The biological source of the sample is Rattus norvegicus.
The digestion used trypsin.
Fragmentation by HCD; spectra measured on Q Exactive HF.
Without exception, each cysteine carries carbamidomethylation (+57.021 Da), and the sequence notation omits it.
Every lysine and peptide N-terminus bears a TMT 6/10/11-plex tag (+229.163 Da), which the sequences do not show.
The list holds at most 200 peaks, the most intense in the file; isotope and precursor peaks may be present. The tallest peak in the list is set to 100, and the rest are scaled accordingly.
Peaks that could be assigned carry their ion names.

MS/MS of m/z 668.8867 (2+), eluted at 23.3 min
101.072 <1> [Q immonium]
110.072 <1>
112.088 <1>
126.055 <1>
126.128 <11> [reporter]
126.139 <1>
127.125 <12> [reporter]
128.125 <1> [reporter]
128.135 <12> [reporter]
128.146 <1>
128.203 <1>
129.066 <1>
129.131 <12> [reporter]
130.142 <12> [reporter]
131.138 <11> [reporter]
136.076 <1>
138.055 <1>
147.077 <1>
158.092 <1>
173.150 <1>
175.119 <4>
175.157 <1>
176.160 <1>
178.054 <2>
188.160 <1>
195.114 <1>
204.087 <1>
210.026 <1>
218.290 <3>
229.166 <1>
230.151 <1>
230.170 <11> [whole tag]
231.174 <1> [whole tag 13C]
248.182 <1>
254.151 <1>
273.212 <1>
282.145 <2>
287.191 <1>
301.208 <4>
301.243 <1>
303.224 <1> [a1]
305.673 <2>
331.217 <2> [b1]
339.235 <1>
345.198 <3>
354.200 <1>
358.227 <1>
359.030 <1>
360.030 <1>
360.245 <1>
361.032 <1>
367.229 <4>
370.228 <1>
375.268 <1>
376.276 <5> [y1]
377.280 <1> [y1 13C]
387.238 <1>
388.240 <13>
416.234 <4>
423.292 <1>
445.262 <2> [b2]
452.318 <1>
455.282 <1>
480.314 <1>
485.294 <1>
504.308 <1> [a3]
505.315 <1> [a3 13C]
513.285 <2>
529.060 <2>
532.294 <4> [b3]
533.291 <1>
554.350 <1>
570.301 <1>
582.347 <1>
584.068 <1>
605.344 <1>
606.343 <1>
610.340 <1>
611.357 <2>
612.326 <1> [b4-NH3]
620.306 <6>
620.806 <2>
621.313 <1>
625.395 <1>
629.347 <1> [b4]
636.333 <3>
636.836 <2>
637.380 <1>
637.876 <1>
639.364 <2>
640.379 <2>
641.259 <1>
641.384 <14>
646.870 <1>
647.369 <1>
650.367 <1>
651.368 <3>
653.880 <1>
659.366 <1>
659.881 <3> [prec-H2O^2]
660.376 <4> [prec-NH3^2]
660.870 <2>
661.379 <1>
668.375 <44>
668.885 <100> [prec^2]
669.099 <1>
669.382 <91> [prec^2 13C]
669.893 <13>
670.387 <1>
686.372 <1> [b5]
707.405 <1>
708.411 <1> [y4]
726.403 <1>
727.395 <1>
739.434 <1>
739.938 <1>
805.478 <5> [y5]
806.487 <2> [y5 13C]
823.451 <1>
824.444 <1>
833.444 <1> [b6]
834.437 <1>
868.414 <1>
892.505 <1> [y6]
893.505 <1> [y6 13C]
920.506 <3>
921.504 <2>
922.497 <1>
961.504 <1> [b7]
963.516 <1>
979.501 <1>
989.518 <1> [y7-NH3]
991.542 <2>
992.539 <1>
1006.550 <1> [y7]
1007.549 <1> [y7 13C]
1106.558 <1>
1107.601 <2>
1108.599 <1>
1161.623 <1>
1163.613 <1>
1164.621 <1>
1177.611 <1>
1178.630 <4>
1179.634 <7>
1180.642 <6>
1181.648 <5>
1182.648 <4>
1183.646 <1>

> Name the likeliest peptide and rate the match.
1) TNSPGFQK, probability 99%
Probably mixed in: DAPPPPPPYR (2+, m/z 668.37): y1 175.119, b2 416.234, b3 513.285, b4 610.340, y7 823.451, y8 920.506, y9 991.542, b9 1161.623